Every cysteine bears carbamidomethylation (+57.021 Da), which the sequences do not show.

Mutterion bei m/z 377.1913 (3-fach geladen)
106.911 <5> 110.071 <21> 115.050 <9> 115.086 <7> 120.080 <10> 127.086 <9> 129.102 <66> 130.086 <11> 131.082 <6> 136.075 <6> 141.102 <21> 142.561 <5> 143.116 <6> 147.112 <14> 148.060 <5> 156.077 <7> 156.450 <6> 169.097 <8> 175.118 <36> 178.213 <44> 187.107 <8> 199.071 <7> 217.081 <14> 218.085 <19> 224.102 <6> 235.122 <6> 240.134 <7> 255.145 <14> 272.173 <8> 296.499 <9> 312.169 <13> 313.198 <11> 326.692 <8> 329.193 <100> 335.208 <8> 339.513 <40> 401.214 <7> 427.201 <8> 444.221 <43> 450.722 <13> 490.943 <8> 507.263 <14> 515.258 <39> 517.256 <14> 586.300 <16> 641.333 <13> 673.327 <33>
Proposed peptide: VDK(gg)SAADGPR (prob. 99%)
Modifications: a diglycine remnant of ubiquitin on K3; Calculated mass: 1128.5523 Da; Matched intensity: 40%; Cleavages seen: 7 of 9; Observed mass: 1128.552 Da
Ion assignments: y1+ 175.12, y2+ 272.17, y3+ 329.19, y4+ 444.22, y5+ 515.26, y6+ 586.30, y7+ 673.33, y2-NH3+ 255.15, y3-NH3+ 312.17, a2+ 187.11, int(K(gg)SA) 401.21

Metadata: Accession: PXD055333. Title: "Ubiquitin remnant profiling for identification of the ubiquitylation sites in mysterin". Source species: Homo sapiens. Sample conditions: strain: HEK293T; material: cells; genotype: mysterin wild type overexpression; extract: K-ε-GG ubiquitin remnant peptide enrichment. The protein sample was treated with trypsin for digestion. The spectra come from Orbitrap Fusion Lumos, and fragmentation was by HCD.